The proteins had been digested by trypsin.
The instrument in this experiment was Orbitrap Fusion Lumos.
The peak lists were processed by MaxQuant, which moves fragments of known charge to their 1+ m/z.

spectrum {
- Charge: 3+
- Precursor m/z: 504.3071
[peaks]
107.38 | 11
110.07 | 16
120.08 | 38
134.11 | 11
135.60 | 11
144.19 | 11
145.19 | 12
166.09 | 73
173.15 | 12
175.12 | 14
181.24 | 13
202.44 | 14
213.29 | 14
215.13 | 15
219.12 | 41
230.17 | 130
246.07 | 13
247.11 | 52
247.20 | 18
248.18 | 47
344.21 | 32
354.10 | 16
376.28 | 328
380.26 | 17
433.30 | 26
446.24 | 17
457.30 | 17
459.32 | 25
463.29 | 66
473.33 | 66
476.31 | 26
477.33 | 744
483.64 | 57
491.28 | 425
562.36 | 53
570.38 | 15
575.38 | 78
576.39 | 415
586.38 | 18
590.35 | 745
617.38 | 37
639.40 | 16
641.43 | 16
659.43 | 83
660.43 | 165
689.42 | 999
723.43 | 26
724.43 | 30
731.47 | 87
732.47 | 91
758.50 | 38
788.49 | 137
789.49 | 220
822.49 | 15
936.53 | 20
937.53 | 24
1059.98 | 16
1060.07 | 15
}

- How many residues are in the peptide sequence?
  9 amino acid residues.

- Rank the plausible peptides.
  [TMT6plex]-NFVVVM[Oxidation]VTK[TMT6plex] - 0.99

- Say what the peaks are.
  689.42 b4, 590.35 b3, 477.33 y2, 491.28 b2, 576.39 y3, 376.28 y1, 788.49 b5, 230.17 tag ion, 659.43 y4-CH4SO, 463.29 a2, 562.36 a3, 247.11 internal VM[Oxidation], 219.12 internal VM[Oxidation]-CO, 120.08 F immonium, 758.50 y5-CH4SO, 344.21 b1, 723.43 y4, 459.32 y2-H2O, 822.49 y5

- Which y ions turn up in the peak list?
  y1, y2, y3, y4 and y5.

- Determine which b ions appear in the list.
  b1, b2, b3, b4 and b5.

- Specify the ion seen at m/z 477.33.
  The signal at m/z 477.33 is annotated y2: the last 2 residues (TK), charge 1+.